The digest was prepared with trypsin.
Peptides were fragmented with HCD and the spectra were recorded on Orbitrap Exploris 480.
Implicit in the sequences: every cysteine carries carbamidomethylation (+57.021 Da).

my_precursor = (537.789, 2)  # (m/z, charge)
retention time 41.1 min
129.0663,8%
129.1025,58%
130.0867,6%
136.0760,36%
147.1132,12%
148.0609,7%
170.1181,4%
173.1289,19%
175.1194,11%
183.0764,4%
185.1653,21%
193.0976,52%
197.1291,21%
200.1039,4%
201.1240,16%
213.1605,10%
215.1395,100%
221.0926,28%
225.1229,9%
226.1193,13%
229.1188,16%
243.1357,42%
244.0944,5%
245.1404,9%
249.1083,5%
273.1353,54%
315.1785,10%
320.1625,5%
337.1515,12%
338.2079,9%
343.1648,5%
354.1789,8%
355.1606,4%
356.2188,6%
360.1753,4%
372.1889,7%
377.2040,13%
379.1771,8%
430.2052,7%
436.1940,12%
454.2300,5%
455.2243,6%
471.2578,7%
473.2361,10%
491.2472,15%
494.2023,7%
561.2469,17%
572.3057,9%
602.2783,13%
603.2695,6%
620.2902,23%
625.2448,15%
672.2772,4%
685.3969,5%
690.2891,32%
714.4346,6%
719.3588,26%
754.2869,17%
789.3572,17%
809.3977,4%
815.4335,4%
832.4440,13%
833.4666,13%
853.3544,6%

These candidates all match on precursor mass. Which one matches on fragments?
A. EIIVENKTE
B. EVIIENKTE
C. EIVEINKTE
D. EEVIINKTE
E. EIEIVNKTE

Option A: EIIVENKTE.

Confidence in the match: 99%
Identified fragments: y1 at 148.06 | a2 at 215.14 | b2-H2O at 225.12 | b2 at 243.14 | y2 at 249.11 | b3-H2O at 338.21 | VEN internal at 343.16 | ENK-H2O internal at 354.18 | b3 at 356.22 | ENK internal at 372.19 | y3 at 377.20 | VENK internal at 471.26 | y4-H2O at 473.24 | y4 at 491.25 | y5-H2O at 602.28 | y5-NH3 at 603.27 | y5 at 620.29 | y6 at 719.36 | y7 at 832.44